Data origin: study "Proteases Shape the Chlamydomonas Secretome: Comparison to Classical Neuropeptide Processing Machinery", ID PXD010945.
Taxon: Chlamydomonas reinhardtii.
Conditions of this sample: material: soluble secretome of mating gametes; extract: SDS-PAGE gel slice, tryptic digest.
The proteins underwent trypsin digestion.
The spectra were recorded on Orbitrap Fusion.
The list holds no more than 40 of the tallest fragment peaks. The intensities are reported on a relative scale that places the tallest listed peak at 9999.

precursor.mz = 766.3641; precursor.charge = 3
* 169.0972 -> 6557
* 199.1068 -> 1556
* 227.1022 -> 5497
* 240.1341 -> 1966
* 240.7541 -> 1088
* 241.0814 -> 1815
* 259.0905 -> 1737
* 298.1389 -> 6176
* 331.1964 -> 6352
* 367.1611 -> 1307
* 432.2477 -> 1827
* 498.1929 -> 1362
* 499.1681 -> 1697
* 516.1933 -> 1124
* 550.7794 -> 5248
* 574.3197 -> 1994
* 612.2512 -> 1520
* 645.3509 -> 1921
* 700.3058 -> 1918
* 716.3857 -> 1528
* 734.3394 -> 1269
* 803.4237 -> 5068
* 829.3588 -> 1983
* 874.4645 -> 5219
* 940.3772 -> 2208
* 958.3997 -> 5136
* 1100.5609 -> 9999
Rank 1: QEEEIAEEPAAPEASAAAATPSK (0.99)
Precursor mass error: -0.1 ppm | Explained intensity: 96% | Backbone bonds with an ion: 12 of 22 | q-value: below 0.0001 | Protein: HP domain-containing protein (CHLRE_12g524400v5, A0A2K3D4C8) | Order not fixed by the main ion series: Q1-E4, I5-A6, P9-A11, P12-E13, P21-K23
Peak assignments:
331.1964: y3
432.2477: y4
574.3197: y6
645.3509: y7
716.3857: y8
803.4237: y9
874.4645: y10
1100.5609: y12
550.7794: y12²⁺
516.1933: b4
700.3058: b6
829.3588: b7
958.3997: b8
241.0814: b2-NH3
498.1929: b4-H2O
499.1681: b4-NH3
612.2512: b5-NH3
940.3772: b8-H2O
169.0972: internal PA
199.1068: internal TP
227.1022: internal EP
240.1341: internal PAA
259.0905: internal EE
298.1389: internal EPA